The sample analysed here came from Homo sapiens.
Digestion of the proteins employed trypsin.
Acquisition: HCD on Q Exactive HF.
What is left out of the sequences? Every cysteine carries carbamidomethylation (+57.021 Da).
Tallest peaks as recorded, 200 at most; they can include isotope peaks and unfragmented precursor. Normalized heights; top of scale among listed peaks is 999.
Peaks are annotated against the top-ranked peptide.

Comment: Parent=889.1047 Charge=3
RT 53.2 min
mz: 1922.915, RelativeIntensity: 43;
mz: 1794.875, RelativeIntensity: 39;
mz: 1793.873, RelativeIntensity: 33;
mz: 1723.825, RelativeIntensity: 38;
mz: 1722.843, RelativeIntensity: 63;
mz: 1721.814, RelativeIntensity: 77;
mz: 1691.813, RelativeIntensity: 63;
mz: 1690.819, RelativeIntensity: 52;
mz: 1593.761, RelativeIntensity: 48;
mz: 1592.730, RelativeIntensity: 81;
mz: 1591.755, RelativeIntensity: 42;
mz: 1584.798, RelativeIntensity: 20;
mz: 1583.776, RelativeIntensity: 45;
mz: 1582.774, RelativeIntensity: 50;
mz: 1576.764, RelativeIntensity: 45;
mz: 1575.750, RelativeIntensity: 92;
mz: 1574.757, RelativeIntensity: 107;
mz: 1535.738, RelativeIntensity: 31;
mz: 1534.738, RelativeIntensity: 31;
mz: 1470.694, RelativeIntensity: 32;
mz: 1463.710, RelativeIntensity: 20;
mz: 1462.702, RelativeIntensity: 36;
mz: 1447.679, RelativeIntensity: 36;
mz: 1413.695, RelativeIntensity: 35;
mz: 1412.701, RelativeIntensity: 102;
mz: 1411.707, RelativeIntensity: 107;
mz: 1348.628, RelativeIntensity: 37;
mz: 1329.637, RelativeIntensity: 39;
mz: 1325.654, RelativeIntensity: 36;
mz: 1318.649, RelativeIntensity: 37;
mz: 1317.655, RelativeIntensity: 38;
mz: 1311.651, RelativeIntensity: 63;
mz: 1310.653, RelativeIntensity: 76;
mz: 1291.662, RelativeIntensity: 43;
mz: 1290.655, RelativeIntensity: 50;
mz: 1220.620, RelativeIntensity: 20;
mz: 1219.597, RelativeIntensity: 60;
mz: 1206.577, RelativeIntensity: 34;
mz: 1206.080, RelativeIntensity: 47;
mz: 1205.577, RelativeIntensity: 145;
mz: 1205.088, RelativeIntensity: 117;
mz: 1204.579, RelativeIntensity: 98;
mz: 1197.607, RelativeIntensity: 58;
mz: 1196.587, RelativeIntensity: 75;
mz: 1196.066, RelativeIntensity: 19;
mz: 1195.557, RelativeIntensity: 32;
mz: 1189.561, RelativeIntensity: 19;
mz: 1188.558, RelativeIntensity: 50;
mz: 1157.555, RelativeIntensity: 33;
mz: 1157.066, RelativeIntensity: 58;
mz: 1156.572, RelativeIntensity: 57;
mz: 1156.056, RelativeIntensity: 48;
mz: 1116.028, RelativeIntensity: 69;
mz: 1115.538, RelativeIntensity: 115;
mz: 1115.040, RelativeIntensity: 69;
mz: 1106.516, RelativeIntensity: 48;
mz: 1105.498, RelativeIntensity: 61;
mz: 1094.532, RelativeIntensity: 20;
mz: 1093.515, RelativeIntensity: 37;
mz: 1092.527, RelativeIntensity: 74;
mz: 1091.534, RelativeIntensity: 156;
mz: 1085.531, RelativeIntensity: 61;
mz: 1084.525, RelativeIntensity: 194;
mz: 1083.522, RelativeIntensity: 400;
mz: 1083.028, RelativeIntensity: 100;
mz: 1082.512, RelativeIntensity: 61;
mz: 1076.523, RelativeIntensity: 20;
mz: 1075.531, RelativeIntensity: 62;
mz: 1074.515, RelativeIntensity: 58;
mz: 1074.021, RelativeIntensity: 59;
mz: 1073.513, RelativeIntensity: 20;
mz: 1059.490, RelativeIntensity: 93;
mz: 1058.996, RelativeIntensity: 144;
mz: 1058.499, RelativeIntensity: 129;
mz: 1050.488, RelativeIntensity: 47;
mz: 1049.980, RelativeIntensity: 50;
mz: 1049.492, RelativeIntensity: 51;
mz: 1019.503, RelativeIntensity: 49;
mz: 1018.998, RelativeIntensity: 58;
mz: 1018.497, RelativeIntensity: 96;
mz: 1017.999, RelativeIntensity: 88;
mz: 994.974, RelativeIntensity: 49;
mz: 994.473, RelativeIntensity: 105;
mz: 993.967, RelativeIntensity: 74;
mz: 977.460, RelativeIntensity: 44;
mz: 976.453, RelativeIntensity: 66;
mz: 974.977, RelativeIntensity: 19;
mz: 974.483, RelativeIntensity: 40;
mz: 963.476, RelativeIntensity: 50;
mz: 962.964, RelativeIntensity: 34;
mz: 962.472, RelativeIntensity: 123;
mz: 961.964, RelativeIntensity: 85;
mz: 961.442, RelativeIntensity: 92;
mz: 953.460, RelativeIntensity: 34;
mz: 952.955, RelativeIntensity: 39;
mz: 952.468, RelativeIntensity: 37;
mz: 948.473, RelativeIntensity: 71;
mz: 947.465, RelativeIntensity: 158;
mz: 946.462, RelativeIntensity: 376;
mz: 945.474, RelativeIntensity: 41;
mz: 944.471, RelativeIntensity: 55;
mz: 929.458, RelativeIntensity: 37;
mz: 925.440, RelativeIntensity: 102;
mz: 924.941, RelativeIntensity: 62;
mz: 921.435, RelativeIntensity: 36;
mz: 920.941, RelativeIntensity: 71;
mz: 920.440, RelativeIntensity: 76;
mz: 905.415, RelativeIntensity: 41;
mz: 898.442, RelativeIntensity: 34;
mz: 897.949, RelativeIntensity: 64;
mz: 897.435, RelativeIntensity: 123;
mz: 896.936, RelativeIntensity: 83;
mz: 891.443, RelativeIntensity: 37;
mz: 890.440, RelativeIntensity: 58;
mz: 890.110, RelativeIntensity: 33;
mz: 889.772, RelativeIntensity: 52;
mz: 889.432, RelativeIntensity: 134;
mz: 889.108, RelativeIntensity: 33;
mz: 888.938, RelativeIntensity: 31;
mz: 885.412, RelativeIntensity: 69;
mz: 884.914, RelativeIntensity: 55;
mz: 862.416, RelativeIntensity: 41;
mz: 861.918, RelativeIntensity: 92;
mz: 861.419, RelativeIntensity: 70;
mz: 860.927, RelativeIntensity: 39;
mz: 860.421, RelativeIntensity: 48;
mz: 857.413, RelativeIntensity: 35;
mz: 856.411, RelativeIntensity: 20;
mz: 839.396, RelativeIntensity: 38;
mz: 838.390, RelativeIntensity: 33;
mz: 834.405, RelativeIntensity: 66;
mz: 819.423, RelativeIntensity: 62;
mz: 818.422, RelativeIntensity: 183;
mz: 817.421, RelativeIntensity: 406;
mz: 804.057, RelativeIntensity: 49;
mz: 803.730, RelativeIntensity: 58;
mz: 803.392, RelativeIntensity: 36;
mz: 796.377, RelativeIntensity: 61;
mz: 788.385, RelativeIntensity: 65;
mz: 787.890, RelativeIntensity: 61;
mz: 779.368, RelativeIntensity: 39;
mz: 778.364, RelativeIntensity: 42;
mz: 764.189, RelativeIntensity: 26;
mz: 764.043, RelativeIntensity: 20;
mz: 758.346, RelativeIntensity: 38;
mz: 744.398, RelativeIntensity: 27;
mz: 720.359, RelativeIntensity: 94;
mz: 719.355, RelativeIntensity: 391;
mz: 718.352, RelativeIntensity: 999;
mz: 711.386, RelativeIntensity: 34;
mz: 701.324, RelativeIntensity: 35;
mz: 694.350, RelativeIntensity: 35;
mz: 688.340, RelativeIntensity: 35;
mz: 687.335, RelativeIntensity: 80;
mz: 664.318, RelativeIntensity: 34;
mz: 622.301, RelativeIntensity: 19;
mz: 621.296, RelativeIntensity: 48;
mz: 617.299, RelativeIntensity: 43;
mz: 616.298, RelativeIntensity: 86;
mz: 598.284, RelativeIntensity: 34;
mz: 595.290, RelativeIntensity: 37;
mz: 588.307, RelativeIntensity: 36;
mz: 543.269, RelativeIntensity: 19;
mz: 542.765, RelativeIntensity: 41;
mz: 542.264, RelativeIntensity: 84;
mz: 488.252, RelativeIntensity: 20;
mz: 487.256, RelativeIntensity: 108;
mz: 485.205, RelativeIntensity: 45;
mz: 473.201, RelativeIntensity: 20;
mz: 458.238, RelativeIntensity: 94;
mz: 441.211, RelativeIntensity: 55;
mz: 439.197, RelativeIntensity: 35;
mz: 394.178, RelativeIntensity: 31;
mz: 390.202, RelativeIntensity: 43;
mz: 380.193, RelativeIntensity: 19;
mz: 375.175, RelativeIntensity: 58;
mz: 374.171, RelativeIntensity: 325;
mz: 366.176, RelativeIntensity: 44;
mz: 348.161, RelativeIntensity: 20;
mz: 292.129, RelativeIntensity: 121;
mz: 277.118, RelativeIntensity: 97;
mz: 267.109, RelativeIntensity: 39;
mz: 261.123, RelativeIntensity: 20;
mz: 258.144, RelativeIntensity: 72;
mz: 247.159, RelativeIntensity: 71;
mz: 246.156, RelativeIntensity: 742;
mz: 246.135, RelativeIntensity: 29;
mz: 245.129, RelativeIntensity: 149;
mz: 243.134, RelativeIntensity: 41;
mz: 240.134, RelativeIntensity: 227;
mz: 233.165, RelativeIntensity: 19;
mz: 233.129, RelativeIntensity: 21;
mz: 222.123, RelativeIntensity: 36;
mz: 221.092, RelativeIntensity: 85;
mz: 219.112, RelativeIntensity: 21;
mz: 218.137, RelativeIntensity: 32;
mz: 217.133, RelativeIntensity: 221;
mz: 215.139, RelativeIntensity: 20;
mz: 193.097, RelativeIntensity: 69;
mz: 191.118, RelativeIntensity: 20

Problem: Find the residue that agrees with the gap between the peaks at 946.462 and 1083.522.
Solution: Observed difference: 137.060. Matching residue: histidine (H). Residue mass: 137.059.

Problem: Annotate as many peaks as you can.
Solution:
ion	m/z
y2 +AR	246.156
y4 +PD	458.238
y5 +Y	621.296
y6 +P	718.352
y7 +V	817.421
y8 +E	946.462
y9 +H	1083.522
y9(2+)	542.264
y11 +NL	1310.653
y12 +T	1411.707
y13 +Y	1574.757
y13(2+)	787.890
y14 +F	1721.814
y14(2+)	861.419
y15(2+) +A	896.936
y17(2+) +LE	1017.999
y18(2+) +E	1082.512
y19(2+) +F	1156.056
y20(2+) +P	1204.579
y20(3+)	803.392
b2 +KE	258.144
b6	744.398
b8 +EA	944.471
b9 +F	1091.534
b13	1582.774
b14(2+) +H	860.421
b15(2+) +E	924.941
b16(2+) +V	974.483
y4-NH3	441.211
y6-NH3	701.324
b2-H2O	240.134
b7-NH3	856.411
internal AF-CO	191.118
internal EL-CO	215.139
internal PF-CO	217.133
internal AF	219.112
internal PY-CO	233.129
internal EL	243.134
internal PF	245.129
internal PY	261.123
internal HE	267.109
internal FE	277.118
internal HEV	366.176
internal EPF	374.171
internal LHE	380.193
internal FEL	390.202
internal PYPD	473.201
internal PFEL	487.256
internal PFELE	616.298
internal PFELEA	687.335
internal PF-CO 13C	218.137
internal PF 13C	246.135
y2 13C	247.159
internal EPF 13C	375.175
y9(2+) 13C	542.765
y9(2+) 13C2	543.269
internal PFELE 13C	617.299
y5 13C	622.301
internal PFELEA 13C	688.340
y6 13C	719.355
y6 13C2	720.359
y13(2+) 13C	788.385
y20(3+) 13C	803.730
y7 13C	818.422
y7 13C2	819.423
b14(2+) 13C	860.927
y14(2+) 13C	861.918
y14(2+) 13C2	862.416
y15(2+) 13C	897.435
b15(2+) 13C	925.440
b8 13C	945.474
y8 13C	947.465
y8 13C2	948.473
b16(2+) 13C	974.977
y17(2+) 13C	1018.497
y17(2+) 13C2	1018.998
y17(2+) 13C3	1019.503
y9 13C	1084.525
y9 13C2	1085.531
y20(2+) 13C	1205.088
y11 13C	1311.651
y12 13C	1412.701
y12 13C2	1413.695
y13 13C	1575.750
y13 13C2	1576.764
b13 13C	1583.776

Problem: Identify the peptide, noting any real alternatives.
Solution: KEPFELEAFYTNLHEVPYPDAR (firm)